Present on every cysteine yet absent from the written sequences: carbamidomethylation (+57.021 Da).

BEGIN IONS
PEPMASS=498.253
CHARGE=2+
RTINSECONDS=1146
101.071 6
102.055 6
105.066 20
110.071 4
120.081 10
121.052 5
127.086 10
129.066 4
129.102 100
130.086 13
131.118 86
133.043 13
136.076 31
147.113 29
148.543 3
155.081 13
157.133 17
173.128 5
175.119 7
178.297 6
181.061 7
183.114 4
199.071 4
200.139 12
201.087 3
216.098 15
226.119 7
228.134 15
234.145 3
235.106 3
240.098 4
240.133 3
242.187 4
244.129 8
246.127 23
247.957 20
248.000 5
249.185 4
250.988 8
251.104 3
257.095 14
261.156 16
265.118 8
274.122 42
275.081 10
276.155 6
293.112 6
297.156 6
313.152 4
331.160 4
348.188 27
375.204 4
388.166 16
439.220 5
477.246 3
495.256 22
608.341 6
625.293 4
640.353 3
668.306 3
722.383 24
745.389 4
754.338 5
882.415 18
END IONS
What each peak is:
147.113,y1
261.156,y2
348.188,y3
495.256,y4
608.341,y5
722.383,y6
882.415,y7
274.122,b2
388.166,b3
129.102,y1-H2O
130.086,y1-NH3
244.129,y2-NH3
331.160,y3-NH3
477.246,y4-H2O
246.127,a2
375.204,int. NIF
120.081,Imm-F
133.043,Imm-C(cam)
Peptide call: LCNIFSNK, confident
Modifications: only the fixed ones | Chemical formula: C43H70N12O13S | Theoretical neutral mass: 994.4906 Da | Intensity explained: 47% | Precursor neutral mass: 994.491 Da | Order taken from the database: none

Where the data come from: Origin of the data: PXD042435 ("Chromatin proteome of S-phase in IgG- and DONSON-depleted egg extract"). Derived from Xenopus laevis. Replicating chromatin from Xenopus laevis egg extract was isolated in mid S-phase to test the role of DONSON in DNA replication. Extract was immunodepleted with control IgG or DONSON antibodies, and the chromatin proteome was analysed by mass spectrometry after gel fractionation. Recorded for this sample: material: egg extract replicating chromatin; fraction: band 04. The digesting enzyme was trypsin. Which instrument? Orbitrap Fusion Lumos.